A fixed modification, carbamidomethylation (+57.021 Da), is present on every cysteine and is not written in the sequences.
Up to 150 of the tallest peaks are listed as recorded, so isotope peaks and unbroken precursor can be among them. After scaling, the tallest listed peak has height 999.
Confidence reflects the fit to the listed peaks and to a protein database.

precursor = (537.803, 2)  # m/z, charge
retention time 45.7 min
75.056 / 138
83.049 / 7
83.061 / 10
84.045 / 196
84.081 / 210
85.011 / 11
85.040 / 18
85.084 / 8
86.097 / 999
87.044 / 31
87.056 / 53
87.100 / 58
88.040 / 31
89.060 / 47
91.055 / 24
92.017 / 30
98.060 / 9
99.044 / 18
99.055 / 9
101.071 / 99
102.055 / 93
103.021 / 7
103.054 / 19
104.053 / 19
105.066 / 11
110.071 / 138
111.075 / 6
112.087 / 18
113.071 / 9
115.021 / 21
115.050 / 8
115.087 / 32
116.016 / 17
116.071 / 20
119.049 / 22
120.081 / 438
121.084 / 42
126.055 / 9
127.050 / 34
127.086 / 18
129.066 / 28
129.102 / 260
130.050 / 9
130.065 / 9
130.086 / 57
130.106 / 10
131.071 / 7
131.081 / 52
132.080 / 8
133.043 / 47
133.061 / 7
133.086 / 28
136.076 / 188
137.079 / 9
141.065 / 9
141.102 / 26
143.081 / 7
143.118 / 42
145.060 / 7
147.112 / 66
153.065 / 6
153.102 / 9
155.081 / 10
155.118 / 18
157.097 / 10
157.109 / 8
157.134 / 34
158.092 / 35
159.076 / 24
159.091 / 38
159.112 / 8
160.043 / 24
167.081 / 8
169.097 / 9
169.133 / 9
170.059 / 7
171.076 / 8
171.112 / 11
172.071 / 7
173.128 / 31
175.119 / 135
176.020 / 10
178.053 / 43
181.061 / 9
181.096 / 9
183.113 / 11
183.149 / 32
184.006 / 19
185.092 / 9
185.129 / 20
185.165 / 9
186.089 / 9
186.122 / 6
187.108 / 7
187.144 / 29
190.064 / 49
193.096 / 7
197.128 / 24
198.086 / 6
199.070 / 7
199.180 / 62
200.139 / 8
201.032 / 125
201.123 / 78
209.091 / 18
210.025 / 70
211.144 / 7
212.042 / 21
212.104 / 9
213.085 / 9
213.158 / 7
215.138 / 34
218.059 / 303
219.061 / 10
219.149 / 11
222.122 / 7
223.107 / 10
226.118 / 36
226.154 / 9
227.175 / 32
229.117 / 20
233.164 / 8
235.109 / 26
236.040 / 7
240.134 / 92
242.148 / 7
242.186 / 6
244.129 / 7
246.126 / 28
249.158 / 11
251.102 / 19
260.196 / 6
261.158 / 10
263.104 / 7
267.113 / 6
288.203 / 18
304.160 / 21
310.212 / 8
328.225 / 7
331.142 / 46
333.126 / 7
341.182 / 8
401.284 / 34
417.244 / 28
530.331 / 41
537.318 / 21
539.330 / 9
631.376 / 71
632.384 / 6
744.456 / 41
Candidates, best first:
- GCILTLIER | secure, 99%
Theoretical neutral mass: 1073.5903 Da; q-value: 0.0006; Observed mass: 1073.591 Da; Order not fixed by the main ion series: G1-C2
Fragment ions: 175.119 [y1], 304.160 [y2], 417.244 [y3], 530.331 [y4], 631.376 [y5], 744.456 [y6], 218.059 [b2], 331.142 [b3], 157.109 [y1-H2O], 158.092 [y1-NH3], 190.064 [a2], 84.045 [imm(E-H2O)], 86.097 [imm(L/I)], 102.055 [imm(E)], 112.087 [imm(R-NH3)], 133.043 [imm(C(cam))], 87.100 [imm(L/I) isotope], 219.061 [b2 isotope], 632.384 [y5 isotope]

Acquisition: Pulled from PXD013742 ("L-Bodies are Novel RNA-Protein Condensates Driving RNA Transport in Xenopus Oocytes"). The sample is from Xenopus laevis. Protein cleavage by trypsin. The experiment used Q Exactive as its mass spectrometer.